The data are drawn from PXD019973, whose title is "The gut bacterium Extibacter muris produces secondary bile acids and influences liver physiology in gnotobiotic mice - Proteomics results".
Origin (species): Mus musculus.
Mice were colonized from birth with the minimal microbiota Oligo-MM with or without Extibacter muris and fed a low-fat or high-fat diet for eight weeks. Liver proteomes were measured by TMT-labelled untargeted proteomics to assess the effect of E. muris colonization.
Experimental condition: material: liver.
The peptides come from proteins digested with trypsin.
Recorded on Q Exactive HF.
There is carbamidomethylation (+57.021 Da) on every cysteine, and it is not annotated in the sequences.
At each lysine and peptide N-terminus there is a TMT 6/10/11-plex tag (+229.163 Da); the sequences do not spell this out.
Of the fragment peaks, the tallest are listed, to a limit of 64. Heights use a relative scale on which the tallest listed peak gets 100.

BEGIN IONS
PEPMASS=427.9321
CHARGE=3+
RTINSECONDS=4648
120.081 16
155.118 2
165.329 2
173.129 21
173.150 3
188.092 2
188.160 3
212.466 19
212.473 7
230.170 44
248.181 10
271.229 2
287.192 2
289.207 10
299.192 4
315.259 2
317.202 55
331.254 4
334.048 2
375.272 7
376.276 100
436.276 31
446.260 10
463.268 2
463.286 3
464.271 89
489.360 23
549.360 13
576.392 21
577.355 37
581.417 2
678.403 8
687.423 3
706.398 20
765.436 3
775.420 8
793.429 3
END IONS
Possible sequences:
1) SFLESLK (0.99)
Share of listed intensity explained: 83%
Bonds covered: 6 of 6
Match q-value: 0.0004
Stretches of unproven order: none
Explained peaks: Imm-F (120.081); whole tag (230.170); a1+ (289.207); b1+ (317.202); y1+ (376.276); a2+ (436.276); b2-H2O+ (446.260); b2+ (464.271); y2+ (489.360); a3+ (549.360); y3+ (576.392); b3+ (577.355); a4+ (678.403); y4-H2O+ (687.423); b4+ (706.398); a5+ (765.436); b5-H2O+ (775.420); b5+ (793.429)